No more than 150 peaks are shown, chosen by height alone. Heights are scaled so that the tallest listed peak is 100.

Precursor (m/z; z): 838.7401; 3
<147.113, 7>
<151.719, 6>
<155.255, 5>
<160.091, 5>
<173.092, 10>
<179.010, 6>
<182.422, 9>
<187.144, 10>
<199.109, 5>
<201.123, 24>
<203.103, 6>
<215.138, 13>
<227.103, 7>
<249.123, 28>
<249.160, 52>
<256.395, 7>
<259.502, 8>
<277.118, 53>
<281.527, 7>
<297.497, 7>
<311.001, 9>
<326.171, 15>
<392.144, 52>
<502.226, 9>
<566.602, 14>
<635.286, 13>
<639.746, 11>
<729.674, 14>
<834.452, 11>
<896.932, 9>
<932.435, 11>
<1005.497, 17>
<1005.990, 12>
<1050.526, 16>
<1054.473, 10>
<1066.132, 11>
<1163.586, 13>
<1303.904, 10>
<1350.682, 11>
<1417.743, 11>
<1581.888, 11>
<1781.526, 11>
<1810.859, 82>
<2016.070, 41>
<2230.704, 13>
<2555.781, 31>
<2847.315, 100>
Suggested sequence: FEDILSPAEYDALESPSEAFRK, probability 0.90
Calculated mass: 2513.1962 Da
Error: +0.9 ppm
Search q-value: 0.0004
Protein: DNA-directed RNA polymerase I subunit RPA49 (Polr1e, Q8K202)
Organism: Mus musculus
Observed mass: 2513.198 Da
Order not shown by the fragments: F1-E2, L5-A12, E14-S15, P16-R21
Peak labels:
147.113,y1 +K
834.452,y7
1050.526,y9 +ES
1163.586,y10 +L
1005.497,y18^2
277.118,b2 +FE
392.144,b3 +D
896.932,y16-NH3^2
249.123,a2
1005.990,y18^2 13C

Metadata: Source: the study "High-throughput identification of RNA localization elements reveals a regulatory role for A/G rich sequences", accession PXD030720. Sample organism: Mus musculus. Experimental condition: material: RNA pull-down eluate from differentiated neuronal cell lysate; extract: desthiobiotinylated RNA affinity purification. Digestion of the proteins employed trypsin. Acquisition instrument: Q Exactive HF. Fragment peaks have been charge-reduced to 1+ wherever their charge could be determined.